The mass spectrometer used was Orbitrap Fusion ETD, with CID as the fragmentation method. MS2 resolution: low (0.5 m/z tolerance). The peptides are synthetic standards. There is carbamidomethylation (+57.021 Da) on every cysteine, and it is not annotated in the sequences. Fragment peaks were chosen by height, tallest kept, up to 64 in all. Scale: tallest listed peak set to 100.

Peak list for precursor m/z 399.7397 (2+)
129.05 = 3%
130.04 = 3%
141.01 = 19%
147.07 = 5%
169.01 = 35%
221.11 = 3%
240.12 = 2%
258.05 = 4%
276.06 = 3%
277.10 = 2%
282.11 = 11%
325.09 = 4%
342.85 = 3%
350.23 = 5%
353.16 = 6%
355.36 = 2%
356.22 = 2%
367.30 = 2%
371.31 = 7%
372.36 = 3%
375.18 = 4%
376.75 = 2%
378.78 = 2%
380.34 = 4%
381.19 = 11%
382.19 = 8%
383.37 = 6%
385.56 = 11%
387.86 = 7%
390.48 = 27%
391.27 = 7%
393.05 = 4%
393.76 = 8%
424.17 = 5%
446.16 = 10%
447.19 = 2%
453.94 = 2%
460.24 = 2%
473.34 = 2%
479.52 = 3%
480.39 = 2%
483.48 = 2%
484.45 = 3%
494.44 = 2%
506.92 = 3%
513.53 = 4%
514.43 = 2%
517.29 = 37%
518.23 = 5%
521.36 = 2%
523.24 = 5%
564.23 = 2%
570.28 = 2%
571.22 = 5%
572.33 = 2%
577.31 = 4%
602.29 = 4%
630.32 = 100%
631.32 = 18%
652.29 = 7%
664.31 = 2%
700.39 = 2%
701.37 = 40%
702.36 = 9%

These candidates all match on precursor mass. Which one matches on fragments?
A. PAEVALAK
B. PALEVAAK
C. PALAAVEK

Answer: C (PALAAVEK). How many b and y ions does each candidate match? 5 for A, 8 for B and 13 for C.

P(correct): 0.99
Assigned peaks: y1 = 147.07; y2 = 276.06; y3 = 375.18; y4 = 446.16; y5 = 517.29; y6 = 630.32; y7 = 701.37; b2 = 169.01; b3 = 282.11; b4 = 353.16; b5 = 424.17; b6 = 523.24; b7 = 652.29; y1-H2O = 129.05; y1-NH3 = 130.04; y2-H2O = 258.05; a2 = 141.01; prec-H2O 2+ = 390.48; y4 M+1 = 447.19; y5 M+1 = 518.23; y6 M+1 = 631.32; y7 M+1 = 702.36